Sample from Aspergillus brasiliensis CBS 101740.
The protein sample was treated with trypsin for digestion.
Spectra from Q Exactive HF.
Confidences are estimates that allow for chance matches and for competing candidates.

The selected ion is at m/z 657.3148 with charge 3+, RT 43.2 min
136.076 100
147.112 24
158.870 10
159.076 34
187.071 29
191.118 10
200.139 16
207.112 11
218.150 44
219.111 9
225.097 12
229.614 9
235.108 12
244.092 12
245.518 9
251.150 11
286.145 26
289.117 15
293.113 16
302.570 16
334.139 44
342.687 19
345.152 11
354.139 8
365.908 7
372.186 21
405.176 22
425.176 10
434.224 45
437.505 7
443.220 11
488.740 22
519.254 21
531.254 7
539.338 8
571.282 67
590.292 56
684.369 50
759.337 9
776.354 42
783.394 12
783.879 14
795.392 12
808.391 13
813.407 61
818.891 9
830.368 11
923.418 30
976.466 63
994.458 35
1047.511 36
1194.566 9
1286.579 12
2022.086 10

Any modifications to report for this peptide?
No, none to report.

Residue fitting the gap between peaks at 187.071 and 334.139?
Peak-to-peak difference 147.068; matches phenylalanine (F), residue mass 147.068.

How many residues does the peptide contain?
Its length is 18 residues.

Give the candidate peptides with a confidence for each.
{"DAFAKGDAFAYEIHSEAK": "99%"}

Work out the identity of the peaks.
136.076 [imm(Y)]; 147.112 [y1]; 159.076 [a2]; 187.071 [b2]; 191.118 [internal-AF-CO]; 200.139 [y2-H2O]; 207.112 [internal-AY-CO]; 218.150 [y2]; 219.111 [internal-AF]; 225.097 [internal-HS]; 235.108 [internal-AY]; 244.092 [internal-GDA]; 251.150 [internal-IH]; 286.145 [y5(2+)]; 293.113 [internal-YE]; 334.139 [b3]; 342.687 [y6(2+)]; 354.139 [internal-HSE]; 372.186 [internal-AKGD]; 405.176 [b4]; 425.176 [internal-HSEA]; 434.224 [y4]; 488.740 [y8(2+)]; 571.282 [y5]; 590.292 [b6]; 684.369 [y6]; 759.337 [b8-NH3]; 776.354 [b8]; 795.392 [y7-H2O]; 813.407 [y7]; 818.891 [y15(2+)]; 923.418 [b9]; 976.466 [y8]; 994.458 [b10]; 1047.511 [y9]; 1194.566 [y10]; 1286.579 [b12]

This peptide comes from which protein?
Uncharacterized protein (ASPBRDRAFT_119451, A0A1L9USW0), residues 664 to 681.

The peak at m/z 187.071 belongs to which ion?
The ion b2 gives the peak at m/z 187.071; it corresponds to the first 2 residues (DA), charge 1+.

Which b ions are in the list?
b2, b3, b4, b6, b8, b9, b10 and b12.